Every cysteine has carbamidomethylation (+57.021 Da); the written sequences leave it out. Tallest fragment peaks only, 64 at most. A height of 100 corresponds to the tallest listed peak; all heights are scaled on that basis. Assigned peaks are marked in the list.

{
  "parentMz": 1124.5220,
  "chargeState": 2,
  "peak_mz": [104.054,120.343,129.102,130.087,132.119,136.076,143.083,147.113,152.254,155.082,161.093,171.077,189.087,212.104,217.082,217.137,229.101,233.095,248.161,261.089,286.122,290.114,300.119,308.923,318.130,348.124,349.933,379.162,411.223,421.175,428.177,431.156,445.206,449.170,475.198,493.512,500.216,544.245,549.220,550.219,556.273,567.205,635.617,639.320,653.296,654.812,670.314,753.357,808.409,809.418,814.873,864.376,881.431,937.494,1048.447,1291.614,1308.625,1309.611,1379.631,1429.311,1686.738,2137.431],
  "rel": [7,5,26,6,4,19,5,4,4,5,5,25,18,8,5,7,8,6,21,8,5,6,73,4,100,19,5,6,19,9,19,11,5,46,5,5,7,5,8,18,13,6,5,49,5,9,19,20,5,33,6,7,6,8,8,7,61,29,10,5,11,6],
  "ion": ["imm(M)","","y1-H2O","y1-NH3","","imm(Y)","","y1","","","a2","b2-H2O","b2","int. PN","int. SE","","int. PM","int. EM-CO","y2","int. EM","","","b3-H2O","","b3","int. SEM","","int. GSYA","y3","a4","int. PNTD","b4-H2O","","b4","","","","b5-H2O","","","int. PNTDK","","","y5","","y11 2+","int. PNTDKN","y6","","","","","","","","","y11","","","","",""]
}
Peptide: TSEMIGSYAPNTDKNPMYTK
Confidence in the match: 90%
Modifications: none
Formula: C96H150N24O34S2
Calculated mass: 2247.0188 Da
Mass error: +4.7 ppm
Cleavages seen: 9 of 19
Protein match: Rho GDP-dissociation inhibitor (rdi-1, Q7RVX7)
Organism: Neurospora crassa
Measured neutral mass: 2247.029 Da

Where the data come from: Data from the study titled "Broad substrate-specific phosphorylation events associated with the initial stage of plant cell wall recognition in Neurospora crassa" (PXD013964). Sample from Neurospora crassa. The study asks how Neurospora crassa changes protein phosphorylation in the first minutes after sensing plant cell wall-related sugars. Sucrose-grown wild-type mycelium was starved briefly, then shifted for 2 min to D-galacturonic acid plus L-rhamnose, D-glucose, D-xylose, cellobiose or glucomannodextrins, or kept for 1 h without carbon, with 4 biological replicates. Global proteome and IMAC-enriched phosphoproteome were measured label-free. Sample details: strain: FGSC 2489; genotype: wild type; medium: Vogel's salts, pre-grown on 2% sucrose; treatment: D-galacturonic acid + L-rhamnose; dose: 1 mM each; time: 2 minute. Cleavage enzyme: trypsin. The measurements were made on Q Exactive.